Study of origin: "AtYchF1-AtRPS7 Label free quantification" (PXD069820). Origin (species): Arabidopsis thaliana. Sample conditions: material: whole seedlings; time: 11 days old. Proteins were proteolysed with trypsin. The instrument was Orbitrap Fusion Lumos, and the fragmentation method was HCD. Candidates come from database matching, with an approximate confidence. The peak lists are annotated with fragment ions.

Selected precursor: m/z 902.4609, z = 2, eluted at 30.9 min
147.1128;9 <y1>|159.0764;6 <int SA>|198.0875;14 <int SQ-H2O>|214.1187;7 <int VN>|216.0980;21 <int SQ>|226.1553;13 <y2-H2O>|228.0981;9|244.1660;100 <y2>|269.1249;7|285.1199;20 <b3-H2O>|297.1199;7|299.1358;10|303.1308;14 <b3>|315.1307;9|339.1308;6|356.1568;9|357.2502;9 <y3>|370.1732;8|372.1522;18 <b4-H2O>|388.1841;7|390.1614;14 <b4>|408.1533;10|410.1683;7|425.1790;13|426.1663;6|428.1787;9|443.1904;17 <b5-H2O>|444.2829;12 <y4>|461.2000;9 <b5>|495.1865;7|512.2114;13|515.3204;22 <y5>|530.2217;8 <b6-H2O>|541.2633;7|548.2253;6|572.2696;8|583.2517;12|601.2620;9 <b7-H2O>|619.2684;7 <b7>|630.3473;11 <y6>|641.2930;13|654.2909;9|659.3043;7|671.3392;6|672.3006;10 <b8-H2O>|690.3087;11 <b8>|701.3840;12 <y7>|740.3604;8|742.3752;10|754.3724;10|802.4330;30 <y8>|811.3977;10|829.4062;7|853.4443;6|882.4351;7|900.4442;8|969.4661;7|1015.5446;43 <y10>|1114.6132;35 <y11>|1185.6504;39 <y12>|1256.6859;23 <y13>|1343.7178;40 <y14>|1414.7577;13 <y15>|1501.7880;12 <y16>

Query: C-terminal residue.
K = lysine.

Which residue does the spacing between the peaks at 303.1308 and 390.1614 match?
The spacing comes out at 87.0306. That corresponds to serine (S), residue mass 87.0320.

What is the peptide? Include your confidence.
SSQSASAAVNVTADASIPK (prob. 0.98)

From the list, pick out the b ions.
b3, b4, b5, b7 and b8.

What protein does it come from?
NADPH-dependent alkenal/one oxidoreductase, chloroplastic (AOR, Q9ZUC1), residues 58 to 76.

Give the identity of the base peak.
m/z 244.1660 represents y2, namely the last 2 residues (PK), charge 1+.

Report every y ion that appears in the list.
y1, y2, y3, y4, y5, y6, y7, y8, y10, y11, y12, y13, y14, y15 and y16.